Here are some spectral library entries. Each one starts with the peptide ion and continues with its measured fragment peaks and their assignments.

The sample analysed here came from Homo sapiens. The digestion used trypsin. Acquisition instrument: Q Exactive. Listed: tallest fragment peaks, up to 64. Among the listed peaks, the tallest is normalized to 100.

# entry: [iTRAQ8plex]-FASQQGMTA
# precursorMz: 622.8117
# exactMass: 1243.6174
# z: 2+
#MZ, norm. int., label
101.071, 10, Q immonium
104.053, 13, M immonium
127.087, 2, 
129.066, 4, 
140.031, 4, 
141.093, 9, 
142.032, 7, 
143.100, 8, 
145.100, 10, 
145.109, 5, 
147.109, 8, 
154.047, 2, 
155.081, 5, 
158.081, 8, 
159.103, 6, 
160.088, 46, 
162.094, 20, 
163.098, 26, 
163.110, 5, 
166.101, 2, 
173.091, 7, y_2-H2O
186.087, 2, 
187.125, 4, 
188.109, 6, 
191.102, 20, y_2
194.125, 7, 
201.183, 11, 
202.134, 4, 
203.183, 7, 
212.102, 5, 
216.098, 4, 
219.193, 8, 
221.193, 4, 
233.096, 3, 
233.131, 4, 
236.171, 5, 
255.085, 9, 
257.092, 23, 
259.093, 48, 
276.130, 4, 
304.132, 2, y_3-H2O
304.187, 2, 
305.208, 5, 
361.153, 4, y_4-H2O
362.230, 7, 
405.253, 4, 
406.259, 7, 
424.282, 6, a_1
435.211, 100, 
452.279, 26, b_1
462.246, 9, 
502.248, 2, 
523.312, 22, b_2
580.303, 6, 
592.336, 9, b_3-H2O
603.338, 6, 
610.348, 10, b_3
627.369, 4, 
720.391, 5, b_4-H2O
738.399, 8, b_4
858.523, 6, 
866.462, 7, b_5
922.517, 5, 
923.486, 18, b_6
$$$$
How sure: firm